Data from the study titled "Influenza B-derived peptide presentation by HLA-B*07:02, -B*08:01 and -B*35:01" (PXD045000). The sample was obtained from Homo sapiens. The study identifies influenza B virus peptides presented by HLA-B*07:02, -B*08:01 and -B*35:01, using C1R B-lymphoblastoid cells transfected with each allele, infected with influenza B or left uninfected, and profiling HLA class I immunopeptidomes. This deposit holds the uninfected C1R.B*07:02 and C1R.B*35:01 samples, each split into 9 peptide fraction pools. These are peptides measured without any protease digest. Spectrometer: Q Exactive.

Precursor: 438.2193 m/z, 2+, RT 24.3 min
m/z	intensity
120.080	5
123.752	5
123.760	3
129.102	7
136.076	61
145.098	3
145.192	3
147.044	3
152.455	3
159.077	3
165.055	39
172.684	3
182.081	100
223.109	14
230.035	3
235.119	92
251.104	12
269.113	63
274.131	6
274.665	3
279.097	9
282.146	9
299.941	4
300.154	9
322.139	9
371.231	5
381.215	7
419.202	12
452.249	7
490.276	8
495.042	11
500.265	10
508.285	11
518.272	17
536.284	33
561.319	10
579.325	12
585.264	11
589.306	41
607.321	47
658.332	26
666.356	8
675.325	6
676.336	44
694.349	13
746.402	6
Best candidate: HPTTVASY - fairly high, 95%
PTMs: none | Chemical formula: C39H58N10O13 | Mass error: +6.3 ppm | Share of listed intensity explained: 73% | Bond coverage: 4 of 7 | Protein: Zinc finger RNA-binding protein (ZFR, Q96KR1) | Organism: Homo sapiens | Order taken from the database: H1-P2, T3-V5
Annotated peaks: 182.081 (y1); 269.113 (y2); 235.119 (b2); 536.284 (b5); 607.321 (b6); 694.349 (b7); 251.104 (y2-H2O); 322.139 (y3-H2O); 419.202 (b4-H2O); 518.272 (b5-H2O); 589.306 (b6-H2O); 676.336 (b7-H2O); 508.285 (a5); 579.325 (a6); 666.356 (a7); 159.077 (int. AS); 282.146 (int. PTT-H2O); 300.154 (int. PTT); 136.076 (Imm-Y)